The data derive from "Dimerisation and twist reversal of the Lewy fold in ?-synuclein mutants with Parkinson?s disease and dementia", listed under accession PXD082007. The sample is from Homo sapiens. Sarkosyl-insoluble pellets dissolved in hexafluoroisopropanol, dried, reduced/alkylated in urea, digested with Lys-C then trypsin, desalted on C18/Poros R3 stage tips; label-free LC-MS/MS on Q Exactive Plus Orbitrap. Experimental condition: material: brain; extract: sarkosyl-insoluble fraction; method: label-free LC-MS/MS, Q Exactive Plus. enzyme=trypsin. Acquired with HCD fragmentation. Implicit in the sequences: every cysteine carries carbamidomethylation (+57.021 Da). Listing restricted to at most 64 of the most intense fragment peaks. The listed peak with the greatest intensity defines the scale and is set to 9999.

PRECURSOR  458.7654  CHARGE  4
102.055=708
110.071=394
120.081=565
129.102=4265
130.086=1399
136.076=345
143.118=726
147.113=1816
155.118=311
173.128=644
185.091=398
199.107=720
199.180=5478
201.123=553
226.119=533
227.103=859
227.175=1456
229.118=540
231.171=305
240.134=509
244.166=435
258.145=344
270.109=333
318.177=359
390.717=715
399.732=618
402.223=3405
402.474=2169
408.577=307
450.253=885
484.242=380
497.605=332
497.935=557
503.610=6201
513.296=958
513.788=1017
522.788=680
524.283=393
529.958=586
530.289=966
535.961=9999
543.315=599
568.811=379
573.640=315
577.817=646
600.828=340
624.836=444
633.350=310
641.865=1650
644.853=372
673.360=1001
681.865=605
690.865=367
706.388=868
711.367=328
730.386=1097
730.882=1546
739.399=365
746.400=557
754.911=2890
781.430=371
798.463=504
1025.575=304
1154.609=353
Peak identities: 535.961 is y15+++, 503.610 is y14+++, 199.180 is a2+, 129.102 is y1-H2O+, 402.223 is y15++++, 754.911 is y14++, 402.474 is y15++++ 13C, 147.113 is y1+, 641.865 is y12++, 227.175 is b2+, 130.086 is y1-NH3+, 513.296 is y10++, 706.388 is y13++, 227.103 is PE internal, 199.107 is PE-CO internal, 102.055 is imm. E, 577.817 is y11++, 399.732 is y7++, 746.400 is y14-NH3++, 240.134 is EK-H2O internal, 798.463 is y7+, 484.242 is PEKE internal, 568.811 is y11-H2O++, 781.430 is y7-NH3+, 318.177 is y3+, 258.145 is EK internal, 633.350 is y12-NH3++, 1025.575 is y10+
Top candidate: ILPPEKEGGLPRQVGNK - 0.99
Modified residues: none; Calculated monoisotopic mass: 1831.0316 Da; Precursor mass error: +0.5 ppm; Matched intensity: 71%